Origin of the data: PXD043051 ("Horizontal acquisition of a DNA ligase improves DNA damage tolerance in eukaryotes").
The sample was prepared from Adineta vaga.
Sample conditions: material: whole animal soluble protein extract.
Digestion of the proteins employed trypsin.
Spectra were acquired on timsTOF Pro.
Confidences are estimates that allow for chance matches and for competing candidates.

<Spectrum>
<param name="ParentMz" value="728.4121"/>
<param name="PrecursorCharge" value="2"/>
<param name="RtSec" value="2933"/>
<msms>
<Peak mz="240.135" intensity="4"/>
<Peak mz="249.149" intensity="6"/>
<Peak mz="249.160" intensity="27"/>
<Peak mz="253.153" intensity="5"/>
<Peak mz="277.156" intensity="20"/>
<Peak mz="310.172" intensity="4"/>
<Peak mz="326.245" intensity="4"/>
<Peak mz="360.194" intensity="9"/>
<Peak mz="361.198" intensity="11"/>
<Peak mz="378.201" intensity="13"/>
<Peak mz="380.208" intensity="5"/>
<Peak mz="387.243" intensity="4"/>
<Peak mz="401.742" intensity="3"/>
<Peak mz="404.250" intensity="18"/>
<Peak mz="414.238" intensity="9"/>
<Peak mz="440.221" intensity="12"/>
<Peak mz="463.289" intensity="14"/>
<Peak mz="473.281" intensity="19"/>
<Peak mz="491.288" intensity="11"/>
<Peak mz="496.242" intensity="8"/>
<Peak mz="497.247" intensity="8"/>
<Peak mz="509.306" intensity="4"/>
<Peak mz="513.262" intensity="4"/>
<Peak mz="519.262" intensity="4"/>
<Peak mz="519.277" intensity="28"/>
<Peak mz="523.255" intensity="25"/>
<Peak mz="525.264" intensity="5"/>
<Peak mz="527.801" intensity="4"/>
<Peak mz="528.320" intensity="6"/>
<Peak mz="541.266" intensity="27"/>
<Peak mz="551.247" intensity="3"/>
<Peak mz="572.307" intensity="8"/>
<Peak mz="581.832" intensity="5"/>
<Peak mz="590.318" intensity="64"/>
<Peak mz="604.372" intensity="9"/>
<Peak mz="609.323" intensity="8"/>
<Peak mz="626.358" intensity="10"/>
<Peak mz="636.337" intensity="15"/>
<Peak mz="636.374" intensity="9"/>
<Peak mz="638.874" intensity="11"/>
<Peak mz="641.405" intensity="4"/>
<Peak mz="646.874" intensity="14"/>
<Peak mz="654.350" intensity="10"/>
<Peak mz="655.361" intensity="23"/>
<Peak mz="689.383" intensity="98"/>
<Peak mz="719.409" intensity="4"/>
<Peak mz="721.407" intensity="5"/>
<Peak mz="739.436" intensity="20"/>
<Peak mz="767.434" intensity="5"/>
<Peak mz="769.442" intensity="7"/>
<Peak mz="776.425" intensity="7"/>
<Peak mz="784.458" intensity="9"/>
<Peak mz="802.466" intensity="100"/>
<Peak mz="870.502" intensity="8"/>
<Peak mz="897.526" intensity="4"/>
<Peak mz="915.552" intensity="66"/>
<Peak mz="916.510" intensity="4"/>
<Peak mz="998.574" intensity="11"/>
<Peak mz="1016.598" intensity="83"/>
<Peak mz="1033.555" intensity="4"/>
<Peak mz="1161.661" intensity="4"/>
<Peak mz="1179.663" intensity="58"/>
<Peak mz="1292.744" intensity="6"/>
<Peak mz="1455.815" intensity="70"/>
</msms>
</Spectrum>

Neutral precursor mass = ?
1454.810 Da, i.e. (m/z − 1.00728) × 2.

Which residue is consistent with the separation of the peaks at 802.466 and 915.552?
The gap comes to 113.086. The residue that fits is leucine or isoleucine (L/I), residue mass 113.084.

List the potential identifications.
YLYTLIVADKEK - very high

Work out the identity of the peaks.
y7 = 802.466, y6 = 689.383, y9 = 1016.598, precursor = 1455.815, y8 = 915.552, y5 = 590.318, y10 = 1179.663, y4 = 519.277, b4 = 541.266, a2 = 249.160, b4-H2O = 523.255, b11^2 = 655.361, a6 = 739.436, b2 = 277.156, y3 = 404.250, b5-H2O = 636.337, y11^2 = 646.874, int. LYT = 378.201, b3 = 440.221, int. LYTL = 491.288, a5 = 626.358, b5 = 654.350, y7-H2O = 784.458, int. LYT-H2O = 360.194, int. VADK = 414.238, y5-H2O = 572.307, y11 = 1292.744, b6 = 767.434, b10-H2O^2 = 581.832, y10-H2O = 1161.661, precursor-H2O^2 = 719.409, int. LIV = 326.245, y7^2 = 401.742

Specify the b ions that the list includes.
b2, b3, b4, b5, b6 and b11.

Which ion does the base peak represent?
It is y7 at m/z 802.466: the last 7 residues (IVADKEK), charge 1+.

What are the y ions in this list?
y3, y4, y5, y6, y7, y8, y9, y10 and y11.

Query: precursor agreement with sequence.
The calculated m/z is 728.4083, so the error is +5.2 ppm.